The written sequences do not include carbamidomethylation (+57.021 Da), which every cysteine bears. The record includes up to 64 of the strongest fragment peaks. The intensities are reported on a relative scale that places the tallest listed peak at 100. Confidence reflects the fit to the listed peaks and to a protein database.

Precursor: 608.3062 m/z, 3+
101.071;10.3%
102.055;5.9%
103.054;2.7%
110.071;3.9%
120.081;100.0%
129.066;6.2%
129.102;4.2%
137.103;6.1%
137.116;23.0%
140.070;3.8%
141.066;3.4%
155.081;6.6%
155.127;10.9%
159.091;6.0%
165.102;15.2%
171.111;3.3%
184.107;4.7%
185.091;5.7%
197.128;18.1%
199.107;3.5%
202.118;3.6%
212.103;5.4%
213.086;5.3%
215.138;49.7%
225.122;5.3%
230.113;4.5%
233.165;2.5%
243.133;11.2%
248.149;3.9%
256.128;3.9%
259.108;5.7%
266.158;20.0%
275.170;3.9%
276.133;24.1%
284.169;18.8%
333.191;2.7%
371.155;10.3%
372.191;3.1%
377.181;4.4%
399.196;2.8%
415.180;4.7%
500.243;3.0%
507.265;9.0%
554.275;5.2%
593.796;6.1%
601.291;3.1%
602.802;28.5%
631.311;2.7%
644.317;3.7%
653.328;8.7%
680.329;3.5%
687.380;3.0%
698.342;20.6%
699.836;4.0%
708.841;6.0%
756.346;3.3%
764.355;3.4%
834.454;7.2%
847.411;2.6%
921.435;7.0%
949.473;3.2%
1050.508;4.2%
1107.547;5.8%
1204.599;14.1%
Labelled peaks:
- imm. F, 120.081
- a2, 215.138
- y11++, 602.802
- int FQ, 276.133
- y1-H2O, 137.116
- y6, 698.342
- y2-H2O, 266.158
- y2, 284.169
- y11, 1204.599
- b2, 243.133
- y1, 155.127
- int PGTD, 371.155
- imm. Q, 101.071
- int PGTDK[+8.0142], 507.265
- y12++, 653.328
- y7, 834.454
- int PG, 155.081
- y11-H2O++, 593.796
- y13-NH3++, 708.841
- a1, 102.055
- y10, 1107.547
- int QT-H2O, 212.103
- b2-H2O, 225.122
- y10++, 554.275
- int PTTD, 415.180
- int QT, 230.113
- int FQT, 377.181
- int TPG, 256.128
- y12-H2O++, 644.317
- int QT-CO, 202.118
- int TP, 199.107
- y6-H2O, 680.329
- b7-NH3, 756.346
- int TP-CO, 171.111
- y8, 949.473
- b3-H2O, 372.191
- y5, 601.291
- y4, 500.243
- y3, 399.196
Best candidate: ELFQTPGTDK[+8.0142]PTTDEK[+8.0142] (0.99)
Calculated mass: 1821.8967 Da
Error: +0.0 ppm
Bond coverage: 12 of 15
From protein: Proliferation marker protein Ki-67 (MKI67, P46013)
Position in protein: 2321-2336
Organism: Homo sapiens
Neutral mass: 1821.897 Da
Residues whose order the peaks leave open: E1-L2, F3-Q4, G7-T8

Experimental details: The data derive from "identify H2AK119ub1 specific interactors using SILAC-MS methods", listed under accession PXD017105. The sample originates from Homo sapiens. SILAC-labelled 293T nuclear extract; pull-down with biotinylated H2A or H2AK119ub1 mononucleosomes on streptavidin beads; light and heavy eluates combined, in-gel digested; nano-LC-MS/MS on Easy nLC 1000 with Q Exactive. Sample details: strain: HEK293T; material: nuclear extract pull-down; extract: mononucleosome pull-down, in-gel digest; bait: H2AK119ub1 mononucleosome and unmodified H2A mononucleosome mixed. Proteins were proteolysed with trypsin. Instrument = Q Exactive; fragmentation = HCD.